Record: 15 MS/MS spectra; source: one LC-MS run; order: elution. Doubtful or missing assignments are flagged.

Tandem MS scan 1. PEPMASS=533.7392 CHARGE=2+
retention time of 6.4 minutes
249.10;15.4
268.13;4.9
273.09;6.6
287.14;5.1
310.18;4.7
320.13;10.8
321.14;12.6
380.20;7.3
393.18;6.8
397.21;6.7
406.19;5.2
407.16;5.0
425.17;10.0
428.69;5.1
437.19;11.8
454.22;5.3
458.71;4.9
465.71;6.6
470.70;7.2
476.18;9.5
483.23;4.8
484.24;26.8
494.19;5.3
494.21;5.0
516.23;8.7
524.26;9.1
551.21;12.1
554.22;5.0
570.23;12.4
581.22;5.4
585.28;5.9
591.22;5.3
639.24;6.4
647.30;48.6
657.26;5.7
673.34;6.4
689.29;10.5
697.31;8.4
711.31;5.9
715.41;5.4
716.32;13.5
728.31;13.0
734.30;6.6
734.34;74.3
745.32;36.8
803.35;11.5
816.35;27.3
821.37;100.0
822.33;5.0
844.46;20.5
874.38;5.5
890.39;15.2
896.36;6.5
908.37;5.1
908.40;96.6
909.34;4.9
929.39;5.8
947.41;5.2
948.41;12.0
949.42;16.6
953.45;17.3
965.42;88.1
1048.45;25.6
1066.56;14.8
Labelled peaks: 821.37 (y7), 908.40 (y8), 965.42 (y9), 734.34 (y6), 647.30 (y5), 484.24 (y4), 890.39 (y8-H2O), 716.32 (y6-H2O), 948.41 (y9-NH3), 803.35 (y7-H2O), 425.17 (int SSSY), 397.21 (y3), 947.41 (y9-H2O), 310.18 (y2)
Assignment: TGSSSYSSYK [99%]
Precursor mass error: +2.2 ppm
Share of listed intensity explained: 52%
Neutral mass: 1065.464 Da

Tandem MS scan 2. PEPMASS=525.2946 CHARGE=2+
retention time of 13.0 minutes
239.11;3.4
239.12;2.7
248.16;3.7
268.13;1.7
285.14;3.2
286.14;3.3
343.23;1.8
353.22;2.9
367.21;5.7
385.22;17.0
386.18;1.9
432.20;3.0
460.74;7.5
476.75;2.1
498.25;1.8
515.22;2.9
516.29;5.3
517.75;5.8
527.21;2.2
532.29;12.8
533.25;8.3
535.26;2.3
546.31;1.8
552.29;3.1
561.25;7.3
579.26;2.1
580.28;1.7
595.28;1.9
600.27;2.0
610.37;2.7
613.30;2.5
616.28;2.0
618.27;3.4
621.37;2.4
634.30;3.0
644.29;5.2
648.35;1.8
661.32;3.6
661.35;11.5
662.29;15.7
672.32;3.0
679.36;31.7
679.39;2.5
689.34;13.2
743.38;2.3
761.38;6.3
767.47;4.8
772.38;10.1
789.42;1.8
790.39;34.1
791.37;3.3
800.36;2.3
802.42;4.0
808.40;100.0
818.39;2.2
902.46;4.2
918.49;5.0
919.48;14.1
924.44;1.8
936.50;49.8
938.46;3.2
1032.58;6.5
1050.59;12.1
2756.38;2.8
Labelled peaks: 808.40 (y6), 936.50 (y7), 790.39 (y6-H2O), 679.36 (y5), 385.22 (y3), 919.48 (y7-NH3), 532.29 (y4), 661.35 (y5-H2O), 533.25 (int FFHT), 561.25 (int EFFH), 367.21 (y3-H2O), 516.29 (precursor-H2O++), 918.49 (y7-H2O), 802.42 (b6), 248.16 (y2), 791.37 (y6-NH3), 285.14 (int FH), 552.29 (int KEFF), 432.20 (int FFH), 353.22 (b3-H2O), 239.12 (int HT), 386.18 (int FHT), 343.23 (a3)
Assignment: IKEFFHTK [99%]
Precursor mass error: +3.9 ppm
Share of listed intensity explained: 67%
Neutral mass: 1048.575 Da

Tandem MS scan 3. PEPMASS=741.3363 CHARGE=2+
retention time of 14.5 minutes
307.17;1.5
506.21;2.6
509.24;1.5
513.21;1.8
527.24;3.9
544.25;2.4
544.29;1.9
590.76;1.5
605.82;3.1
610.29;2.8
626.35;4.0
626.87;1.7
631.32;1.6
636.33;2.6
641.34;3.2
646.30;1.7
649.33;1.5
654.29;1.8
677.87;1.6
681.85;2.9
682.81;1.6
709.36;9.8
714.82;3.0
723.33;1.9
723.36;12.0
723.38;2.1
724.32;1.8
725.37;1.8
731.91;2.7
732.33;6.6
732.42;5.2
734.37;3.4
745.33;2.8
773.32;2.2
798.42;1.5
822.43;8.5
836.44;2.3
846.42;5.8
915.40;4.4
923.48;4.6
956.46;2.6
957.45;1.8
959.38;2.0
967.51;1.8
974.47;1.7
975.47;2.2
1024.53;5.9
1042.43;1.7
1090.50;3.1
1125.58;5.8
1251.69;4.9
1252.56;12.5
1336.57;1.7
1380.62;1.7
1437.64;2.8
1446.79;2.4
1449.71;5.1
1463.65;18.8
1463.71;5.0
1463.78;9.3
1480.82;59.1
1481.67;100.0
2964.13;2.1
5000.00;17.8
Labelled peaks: 1481.67 (precursor), 1252.56 (y11), 709.36 (y7), 732.33 (precursor-H2O++), 846.42 (y8), 745.33 (a6), 956.46 (y9-H2O), 773.32 (b6), 959.38 (b8), 957.45 (y9-NH3), 1042.43 (b9-H2O), 1380.62 (y12), 974.47 (y9)
Assignment: TQYDQHGETFAGK [90%]
Precursor mass error: -0.2 ppm
Share of listed intensity explained: 38%
Neutral mass: 1480.658 Da

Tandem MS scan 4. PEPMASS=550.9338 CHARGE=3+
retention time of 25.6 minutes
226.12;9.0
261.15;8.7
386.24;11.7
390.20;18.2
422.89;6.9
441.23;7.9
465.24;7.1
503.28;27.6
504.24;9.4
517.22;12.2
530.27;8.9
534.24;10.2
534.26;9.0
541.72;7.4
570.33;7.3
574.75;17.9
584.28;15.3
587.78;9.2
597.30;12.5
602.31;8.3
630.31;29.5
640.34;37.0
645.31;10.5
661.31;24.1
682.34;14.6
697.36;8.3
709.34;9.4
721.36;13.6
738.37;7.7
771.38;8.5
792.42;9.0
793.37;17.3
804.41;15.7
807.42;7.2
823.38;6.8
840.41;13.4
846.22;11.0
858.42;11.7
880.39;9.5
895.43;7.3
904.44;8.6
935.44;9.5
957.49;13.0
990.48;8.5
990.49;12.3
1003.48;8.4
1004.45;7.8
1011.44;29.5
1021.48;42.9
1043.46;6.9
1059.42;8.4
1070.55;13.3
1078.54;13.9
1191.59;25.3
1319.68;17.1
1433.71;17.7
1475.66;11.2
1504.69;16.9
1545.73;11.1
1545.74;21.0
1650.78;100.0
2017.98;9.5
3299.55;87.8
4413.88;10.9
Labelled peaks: 1650.78 (precursor), 1021.48 (y8), 640.34 (y5), 630.31 (b6), 1011.44 (b9), 503.28 (y4), 1191.59 (y10), 1545.74 (y13-H2O), 390.20 (y3), 574.75 (b10++), 793.37 (b7), 1319.68 (y11), 1504.69 (b13), 840.41 (y7-H2O), 517.22 (b5), 858.42 (y7), 880.39 (b8), 709.34 (y12-NH3++), 587.78 (y10-NH3++), 261.15 (y2), 771.38 (y6), 1003.48 (y8-H2O), 602.31 (a6), 1004.45 (y8-NH3)
Assignment: SEDKGLYSMHIENK [50%]; or SEDKGIYSMHIENK [50%]
Neutral mass: 1649.780 Da

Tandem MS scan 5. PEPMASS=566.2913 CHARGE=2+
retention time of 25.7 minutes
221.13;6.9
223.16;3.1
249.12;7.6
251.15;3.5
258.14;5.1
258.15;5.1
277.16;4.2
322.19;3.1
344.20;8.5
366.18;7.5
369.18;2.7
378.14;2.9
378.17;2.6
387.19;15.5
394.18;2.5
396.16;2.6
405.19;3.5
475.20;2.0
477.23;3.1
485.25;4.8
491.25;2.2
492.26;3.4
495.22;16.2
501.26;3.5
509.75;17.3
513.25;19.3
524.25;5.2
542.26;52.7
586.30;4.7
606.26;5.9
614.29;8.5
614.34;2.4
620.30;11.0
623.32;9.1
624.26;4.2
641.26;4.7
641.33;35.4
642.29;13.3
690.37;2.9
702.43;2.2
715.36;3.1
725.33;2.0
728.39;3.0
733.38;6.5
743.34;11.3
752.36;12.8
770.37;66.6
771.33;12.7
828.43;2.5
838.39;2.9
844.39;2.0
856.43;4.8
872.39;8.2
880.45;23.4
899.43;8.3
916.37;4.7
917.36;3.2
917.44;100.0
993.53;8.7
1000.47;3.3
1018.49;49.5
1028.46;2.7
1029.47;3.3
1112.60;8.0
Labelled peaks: 917.44 (y7), 770.37 (y6), 542.26 (y4), 1018.49 (y8), 513.25 (int FDIH), 509.75 (y8++), 495.22 (int DIHE), 387.19 (y3-H2O), 752.36 (y6-H2O), 344.20 (b3-H2O), 899.43 (y7-H2O), 249.12 (int TF), 366.18 (int DIH), 221.13 (int TF-CO), 524.25 (y4-H2O), 258.14 (y2-H2O), 856.43 (b7), 405.19 (y3), 251.15 (int IH), 1000.47 (y8-H2O), 477.23 (b4)
Assignment: LTFDIHEEK [99%]
Precursor mass error: +6.4 ppm
Share of listed intensity explained: 62%
Neutral mass: 1130.568 Da

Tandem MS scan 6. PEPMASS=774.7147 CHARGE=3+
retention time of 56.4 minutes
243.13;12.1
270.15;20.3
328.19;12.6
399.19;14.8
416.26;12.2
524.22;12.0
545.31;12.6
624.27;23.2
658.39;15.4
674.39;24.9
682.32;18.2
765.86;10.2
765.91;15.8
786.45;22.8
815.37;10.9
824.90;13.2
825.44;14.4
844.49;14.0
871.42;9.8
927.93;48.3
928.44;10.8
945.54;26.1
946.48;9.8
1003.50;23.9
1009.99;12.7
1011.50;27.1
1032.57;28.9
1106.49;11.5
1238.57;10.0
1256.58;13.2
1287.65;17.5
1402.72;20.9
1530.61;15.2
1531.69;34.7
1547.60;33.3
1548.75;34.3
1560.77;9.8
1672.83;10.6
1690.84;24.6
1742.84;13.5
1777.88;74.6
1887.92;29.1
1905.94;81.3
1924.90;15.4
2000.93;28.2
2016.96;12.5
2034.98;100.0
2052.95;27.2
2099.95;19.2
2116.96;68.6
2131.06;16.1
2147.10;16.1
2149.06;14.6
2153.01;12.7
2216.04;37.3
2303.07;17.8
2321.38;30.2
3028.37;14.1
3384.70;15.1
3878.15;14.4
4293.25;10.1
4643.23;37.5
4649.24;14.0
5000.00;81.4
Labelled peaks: 2034.98 (y17), 1905.94 (y16), 1777.88 (y15), 1887.92 (y16-H2O), 1032.57 (y9), 945.54 (y8), 674.39 (y5), 1690.84 (y14), 270.15 (b3-H2O), 765.91 (y13++), 399.19 (b4-H2O), 844.49 (y7), 2016.96 (y17-H2O), 1672.83 (y14-H2O)
Assignment: SSLEQSC(cam)QELQSTAVELEKR [90%]
Precursor mass error: +2.3 ppm
Share of listed intensity explained: 32%
Neutral mass: 2321.122 Da

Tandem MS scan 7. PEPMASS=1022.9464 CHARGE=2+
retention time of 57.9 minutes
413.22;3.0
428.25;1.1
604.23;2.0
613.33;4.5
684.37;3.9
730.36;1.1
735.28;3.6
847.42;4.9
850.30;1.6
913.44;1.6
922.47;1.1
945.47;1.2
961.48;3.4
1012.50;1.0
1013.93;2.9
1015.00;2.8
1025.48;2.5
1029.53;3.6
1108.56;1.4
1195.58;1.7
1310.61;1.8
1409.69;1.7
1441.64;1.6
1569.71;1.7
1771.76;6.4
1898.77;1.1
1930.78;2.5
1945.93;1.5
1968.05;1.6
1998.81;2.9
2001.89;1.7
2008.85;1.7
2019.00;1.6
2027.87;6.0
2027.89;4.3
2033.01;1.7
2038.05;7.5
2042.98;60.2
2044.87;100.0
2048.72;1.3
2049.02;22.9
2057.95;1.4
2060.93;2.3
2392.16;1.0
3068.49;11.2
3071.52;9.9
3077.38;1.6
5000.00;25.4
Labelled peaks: 2044.87 (precursor), 1771.76 (y15), 847.42 (y7), 613.33 (y5), 684.37 (y6), 735.28 (b6), 961.48 (y8), 413.22 (y3), 1013.93 (precursor-H2O++), 604.23 (b5), 1310.61 (y11), 1569.71 (y13), 1195.58 (y10), 850.30 (b7), 1441.64 (y12), 1108.56 (y9), 1898.77 (b16)
Assignment: SWSDQMDSFNYASLHEK [90%]
Precursor mass error: +7.3 ppm
Share of listed intensity explained: 44%
Neutral mass: 2043.878 Da

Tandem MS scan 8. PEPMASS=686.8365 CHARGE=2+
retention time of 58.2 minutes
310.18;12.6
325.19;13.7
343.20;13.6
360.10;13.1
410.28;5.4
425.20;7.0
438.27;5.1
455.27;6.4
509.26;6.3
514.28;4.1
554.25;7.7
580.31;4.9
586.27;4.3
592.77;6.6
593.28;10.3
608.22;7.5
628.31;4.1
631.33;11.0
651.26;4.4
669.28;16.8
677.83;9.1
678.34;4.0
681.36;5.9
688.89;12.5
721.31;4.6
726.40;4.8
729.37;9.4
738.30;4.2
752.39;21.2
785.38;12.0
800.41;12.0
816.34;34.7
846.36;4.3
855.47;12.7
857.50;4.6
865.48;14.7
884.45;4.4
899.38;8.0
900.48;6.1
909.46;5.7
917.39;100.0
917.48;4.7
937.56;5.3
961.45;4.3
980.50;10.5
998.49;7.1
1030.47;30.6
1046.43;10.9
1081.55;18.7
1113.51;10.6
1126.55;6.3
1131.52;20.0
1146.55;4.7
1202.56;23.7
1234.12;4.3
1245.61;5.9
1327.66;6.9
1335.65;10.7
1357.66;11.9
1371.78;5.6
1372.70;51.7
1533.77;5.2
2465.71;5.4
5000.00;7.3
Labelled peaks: 917.39 (y7), 816.34 (y6), 1030.47 (y8), 1202.56 (y10), 1131.52 (y9), 669.28 (y5), 325.19 (b4-H2O), 343.20 (b4), 360.10 (int DED), 310.18 (y2), 1113.51 (y9-H2O), 593.28 (y10-NH3++), 677.83 (precursor-H2O++), 899.38 (y7-H2O), 554.25 (y4), 425.20 (y3), 592.77 (y10-H2O++), 438.27 (b5-H2O), 651.26 (y5-H2O)
Assignment: GLATLTFDEDYK [99%]
Precursor mass error: +1.9 ppm
Share of listed intensity explained: 47%
Neutral mass: 1371.658 Da

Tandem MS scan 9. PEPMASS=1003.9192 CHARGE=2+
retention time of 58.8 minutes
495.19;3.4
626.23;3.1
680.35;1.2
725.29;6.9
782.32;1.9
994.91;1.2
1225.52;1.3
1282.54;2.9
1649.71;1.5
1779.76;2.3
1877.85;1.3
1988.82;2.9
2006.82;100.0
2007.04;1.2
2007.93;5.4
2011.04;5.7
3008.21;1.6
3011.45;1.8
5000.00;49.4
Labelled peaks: 2006.82 (precursor), 725.29 (b6), 495.19 (b4), 626.23 (b5), 1282.54 (y11), 782.32 (b7), 1649.71 (y14), 1225.52 (y10), 680.35 (y5), 994.91 (precursor-H2O++)
Assignment: (ac)-ADEHMVGAEDDDVQFMR [90%]
Precursor mass error: +4.6 ppm
Share of listed intensity explained: 63%
Neutral mass: 2005.824 Da

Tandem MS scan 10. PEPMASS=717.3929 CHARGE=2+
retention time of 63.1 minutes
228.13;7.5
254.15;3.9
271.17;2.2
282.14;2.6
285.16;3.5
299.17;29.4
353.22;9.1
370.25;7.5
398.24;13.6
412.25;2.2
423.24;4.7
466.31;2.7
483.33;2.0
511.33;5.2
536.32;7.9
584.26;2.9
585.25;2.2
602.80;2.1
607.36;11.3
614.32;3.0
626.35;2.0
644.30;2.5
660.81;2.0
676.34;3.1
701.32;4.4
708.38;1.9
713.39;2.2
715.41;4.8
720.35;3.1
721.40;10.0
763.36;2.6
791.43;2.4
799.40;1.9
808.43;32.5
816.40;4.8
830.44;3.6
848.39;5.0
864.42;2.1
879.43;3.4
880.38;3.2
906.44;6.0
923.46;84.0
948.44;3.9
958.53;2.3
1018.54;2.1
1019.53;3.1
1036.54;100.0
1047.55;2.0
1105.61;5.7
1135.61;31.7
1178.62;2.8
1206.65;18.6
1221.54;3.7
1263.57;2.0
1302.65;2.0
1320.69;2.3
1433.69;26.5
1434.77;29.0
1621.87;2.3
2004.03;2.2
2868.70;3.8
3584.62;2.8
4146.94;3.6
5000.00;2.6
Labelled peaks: 1036.54 (y9), 923.46 (y8), 808.43 (y7), 1135.61 (y10), 299.17 (b3), 1206.65 (y11), 398.24 (b4), 607.36 (y5), 721.40 (y6), 536.32 (y4), 370.25 (a4), 228.13 (b2), 906.44 (y8-NH3), 511.33 (b5), 423.24 (y3), 285.16 (int NAV), 1019.53 (y9-NH3), 282.14 (b3-NH3), 1320.69 (y12), 271.17 (a3), 713.39 (b7), 1018.54 (y9-H2O), 626.35 (b6)
Assignment: LNAVIDSNALTFR [99%]
Precursor mass error: +2.7 ppm
Share of listed intensity explained: 69%
Neutral mass: 1432.771 Da

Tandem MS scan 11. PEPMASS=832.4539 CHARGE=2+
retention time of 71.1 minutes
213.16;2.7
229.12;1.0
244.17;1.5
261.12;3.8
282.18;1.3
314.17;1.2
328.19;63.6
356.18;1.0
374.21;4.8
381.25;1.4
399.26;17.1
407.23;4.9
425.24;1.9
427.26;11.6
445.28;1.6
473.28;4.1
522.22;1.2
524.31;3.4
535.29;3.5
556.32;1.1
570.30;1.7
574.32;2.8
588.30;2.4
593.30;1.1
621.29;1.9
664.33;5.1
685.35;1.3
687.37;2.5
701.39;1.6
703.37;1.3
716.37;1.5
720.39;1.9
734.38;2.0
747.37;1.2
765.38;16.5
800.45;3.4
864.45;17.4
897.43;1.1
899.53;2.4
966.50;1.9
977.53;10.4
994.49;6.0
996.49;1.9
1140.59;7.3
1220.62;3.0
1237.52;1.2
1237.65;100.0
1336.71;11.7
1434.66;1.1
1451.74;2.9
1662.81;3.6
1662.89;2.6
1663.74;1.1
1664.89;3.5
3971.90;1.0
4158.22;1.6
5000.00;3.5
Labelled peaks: 1237.65 (y10), 328.19 (b3), 864.45 (y7), 399.26 (a4), 765.38 (y6), 1336.71 (y11), 427.26 (b4), 977.53 (y8), 1140.59 (y9), 664.33 (y5), 407.23 (y3), 374.21 (int PYI), 473.28 (int VPYI), 261.12 (int PY), 535.29 (y4), 524.31 (b5), 800.45 (b7), 1220.62 (y10-NH3), 1451.74 (y12), 574.32 (int PYIVT), 213.16 (b2), 687.37 (b6), 899.53 (b8), 425.24 (int LDVP), 244.17 (y2), 703.37 (int PYIVTE), 747.37 (y6-H2O), 522.22 (int TEQY), 229.12 (int LD)
Assignment: VLDVPYIVTEQYPK [99%]
Precursor mass error: +3.8 ppm
Share of listed intensity explained: 85%
Neutral mass: 1662.893 Da

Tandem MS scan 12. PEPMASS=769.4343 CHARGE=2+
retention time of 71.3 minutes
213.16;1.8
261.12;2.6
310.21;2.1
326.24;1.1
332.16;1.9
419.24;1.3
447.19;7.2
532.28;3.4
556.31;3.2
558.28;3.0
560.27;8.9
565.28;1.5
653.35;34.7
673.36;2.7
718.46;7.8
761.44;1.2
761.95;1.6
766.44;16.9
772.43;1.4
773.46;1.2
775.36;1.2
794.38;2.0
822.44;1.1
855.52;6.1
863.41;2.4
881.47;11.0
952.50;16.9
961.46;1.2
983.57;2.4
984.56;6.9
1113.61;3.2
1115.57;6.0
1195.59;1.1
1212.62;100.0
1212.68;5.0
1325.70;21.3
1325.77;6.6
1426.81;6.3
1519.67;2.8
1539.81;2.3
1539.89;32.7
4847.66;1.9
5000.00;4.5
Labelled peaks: 1212.62 (y10), 653.35 (y5), 1325.70 (y11), 952.50 (y8), 766.44 (y6), 881.47 (y7), 560.27 (int PYADI), 447.19 (int PYAD), 1115.57 (y9), 556.31 (y4), 558.28 (y9++), 261.12 (int PY), 310.21 (int VIP), 332.16 (int PYA), 213.16 (b2), 772.43 (b7), 419.24 (y3), 326.24 (b3), 1195.59 (y10-NH3)
Assignment: IVIPYADIPHFPR [99%]
Precursor mass error: +5.7 ppm
Share of listed intensity explained: 69%
Neutral mass: 1536.854 Da

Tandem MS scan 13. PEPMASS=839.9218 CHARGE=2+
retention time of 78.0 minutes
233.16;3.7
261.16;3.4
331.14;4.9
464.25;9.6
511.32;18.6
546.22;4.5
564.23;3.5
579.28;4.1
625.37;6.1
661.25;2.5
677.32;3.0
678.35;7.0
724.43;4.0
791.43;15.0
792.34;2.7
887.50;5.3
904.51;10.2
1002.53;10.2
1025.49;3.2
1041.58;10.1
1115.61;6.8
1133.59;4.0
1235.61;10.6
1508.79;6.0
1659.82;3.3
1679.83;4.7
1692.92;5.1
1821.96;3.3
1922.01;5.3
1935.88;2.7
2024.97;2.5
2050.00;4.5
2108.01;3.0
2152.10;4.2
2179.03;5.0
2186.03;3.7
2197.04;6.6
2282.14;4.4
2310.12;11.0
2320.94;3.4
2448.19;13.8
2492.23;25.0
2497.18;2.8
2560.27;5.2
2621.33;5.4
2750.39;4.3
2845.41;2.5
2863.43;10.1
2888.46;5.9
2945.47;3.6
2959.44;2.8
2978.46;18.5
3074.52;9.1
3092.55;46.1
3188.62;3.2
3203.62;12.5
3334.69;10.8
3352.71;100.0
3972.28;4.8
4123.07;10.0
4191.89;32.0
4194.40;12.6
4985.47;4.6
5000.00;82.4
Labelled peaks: 511.32 (y5), 1002.53 (y9), 1115.61 (y10), 625.37 (y6), 887.50 (y8), 546.22 (b5-H2O), 724.43 (y7), 564.23 (b5), 677.32 (b6), 792.34 (b7)
Assignment: EATDFLDYVNPPIGK [90%]
Precursor mass error: +2.4 ppm
Share of listed intensity explained: 10%
Neutral mass: 1677.829 Da

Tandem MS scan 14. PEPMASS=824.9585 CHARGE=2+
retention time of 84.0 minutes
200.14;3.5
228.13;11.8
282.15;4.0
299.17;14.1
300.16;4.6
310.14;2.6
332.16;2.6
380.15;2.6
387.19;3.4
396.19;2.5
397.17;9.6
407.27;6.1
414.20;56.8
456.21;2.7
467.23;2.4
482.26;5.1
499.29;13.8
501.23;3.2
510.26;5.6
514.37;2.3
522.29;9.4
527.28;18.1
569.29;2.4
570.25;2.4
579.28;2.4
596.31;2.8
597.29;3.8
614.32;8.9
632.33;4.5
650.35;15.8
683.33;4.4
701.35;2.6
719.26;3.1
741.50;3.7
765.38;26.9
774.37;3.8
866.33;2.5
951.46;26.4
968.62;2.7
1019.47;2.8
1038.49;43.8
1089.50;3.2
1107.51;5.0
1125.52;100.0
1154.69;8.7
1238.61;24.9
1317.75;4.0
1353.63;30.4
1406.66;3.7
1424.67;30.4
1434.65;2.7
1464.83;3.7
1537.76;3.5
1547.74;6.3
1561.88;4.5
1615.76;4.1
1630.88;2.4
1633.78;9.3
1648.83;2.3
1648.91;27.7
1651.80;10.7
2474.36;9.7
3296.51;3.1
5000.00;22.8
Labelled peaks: 1648.91 (precursor), 1154.69 (y10), 1561.88 (y13), 1317.75 (y11), 1464.83 (y12), 741.50 (y6), 968.62 (y8), 332.16 (b3), 514.37 (y4)
Assignment: SPFYGENLNLILLR [45%]; or SPFYGENLNLLLLR [45%]
Neutral mass: 1647.902 Da

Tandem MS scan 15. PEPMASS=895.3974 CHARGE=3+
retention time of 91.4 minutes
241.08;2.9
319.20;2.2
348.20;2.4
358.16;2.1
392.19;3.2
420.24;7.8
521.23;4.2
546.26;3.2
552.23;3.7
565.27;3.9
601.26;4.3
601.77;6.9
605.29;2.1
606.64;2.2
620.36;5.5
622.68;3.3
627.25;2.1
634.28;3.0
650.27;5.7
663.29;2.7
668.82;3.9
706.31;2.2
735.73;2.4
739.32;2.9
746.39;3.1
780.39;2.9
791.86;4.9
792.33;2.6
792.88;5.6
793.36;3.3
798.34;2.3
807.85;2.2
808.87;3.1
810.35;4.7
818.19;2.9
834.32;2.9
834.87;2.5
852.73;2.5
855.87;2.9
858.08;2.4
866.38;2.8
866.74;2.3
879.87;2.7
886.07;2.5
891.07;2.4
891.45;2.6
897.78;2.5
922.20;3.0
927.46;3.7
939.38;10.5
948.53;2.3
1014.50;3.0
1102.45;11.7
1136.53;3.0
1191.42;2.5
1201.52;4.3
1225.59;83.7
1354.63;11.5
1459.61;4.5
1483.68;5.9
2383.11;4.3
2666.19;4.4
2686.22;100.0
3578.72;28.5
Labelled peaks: 420.24 (y4), 620.36 (y6), 927.46 (y8), 780.39 (y7), 319.20 (y3), 605.29 (y11++)
Assignment: WFEEAYEYLDEPNAFC(cam)LSTATK [90%]
Precursor mass error: -3.2 ppm
Share of listed intensity explained: 5%
Neutral mass: 2683.170 Da

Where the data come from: The sample material stems from Adineta vaga. Experimental condition: material: whole animal soluble protein extract. Protease: trypsin. For these measurements the instrument was timsTOF Pro.